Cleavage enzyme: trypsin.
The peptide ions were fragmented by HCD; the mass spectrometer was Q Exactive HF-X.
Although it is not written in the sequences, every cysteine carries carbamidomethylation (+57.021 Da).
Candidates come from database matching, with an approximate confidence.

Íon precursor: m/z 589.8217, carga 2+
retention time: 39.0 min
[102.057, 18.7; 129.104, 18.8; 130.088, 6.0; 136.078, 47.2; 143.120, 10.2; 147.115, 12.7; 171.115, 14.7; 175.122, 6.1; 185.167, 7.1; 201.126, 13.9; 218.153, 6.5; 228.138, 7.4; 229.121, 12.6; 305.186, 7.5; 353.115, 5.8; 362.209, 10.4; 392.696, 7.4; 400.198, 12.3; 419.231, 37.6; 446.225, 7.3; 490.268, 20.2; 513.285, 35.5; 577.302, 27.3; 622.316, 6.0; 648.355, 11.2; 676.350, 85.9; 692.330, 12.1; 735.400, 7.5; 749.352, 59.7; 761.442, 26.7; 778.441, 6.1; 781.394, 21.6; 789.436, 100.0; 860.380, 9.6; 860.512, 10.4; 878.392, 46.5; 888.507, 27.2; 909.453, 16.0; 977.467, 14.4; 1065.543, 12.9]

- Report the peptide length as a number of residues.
  Length: 10 residues.

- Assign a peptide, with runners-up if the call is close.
  1) IGVQTDNIYR 99%

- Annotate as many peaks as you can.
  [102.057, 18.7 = ?; 129.104, 18.8 = ?; 130.088, 6.0 = ?; 136.078, 47.2 = imm. Y; 143.120, 10.2 = a2; 147.115, 12.7 = ?; 171.115, 14.7 = b2; 175.122, 6.1 = y1; 185.167, 7.1 = ?; 201.126, 13.9 = ?; 218.153, 6.5 = ?; 228.138, 7.4 = ?; 229.121, 12.6 = ?; 305.186, 7.5 = ?; 353.115, 5.8 = ?; 362.209, 10.4 = ?; 392.696, 7.4 = ?; 400.198, 12.3 = ?; 419.231, 37.6 = ?; 446.225, 7.3 = y7-H2O++; 490.268, 20.2 = ?; 513.285, 35.5 = ?; 577.302, 27.3 = ?; 622.316, 6.0 = ?; 648.355, 11.2 = ?; 676.350, 85.9 = ?; 692.330, 12.1 = ?; 735.400, 7.5 = ?; 749.352, 59.7 = ?; 761.442, 26.7 = ?; 778.441, 6.1 = ?; 781.394, 21.6 = y6; 789.436, 100.0 = ?; 860.380, 9.6 = ?; 860.512, 10.4 = ?; 878.392, 46.5 = ?; 888.507, 27.2 = ?; 909.453, 16.0 = y7; 977.467, 14.4 = ?; 1065.543, 12.9 = y9]
Likely interfering peptide: RNEIYLVEGDSAGGSAK/3 at m/z 589.30, with 147.12 -> y1; 218.15 -> y2; 305.19 -> y3; 362.21 -> y4; 400.20 -> b3; 419.23 -> y5; 490.27 -> y6; 513.29 -> b4; 577.30 -> y7; 676.35 -> b5; 692.33 -> y8; 749.35 -> y9; 789.44 -> b6; 878.39 -> y10; 888.51 -> b7; 977.47 -> y11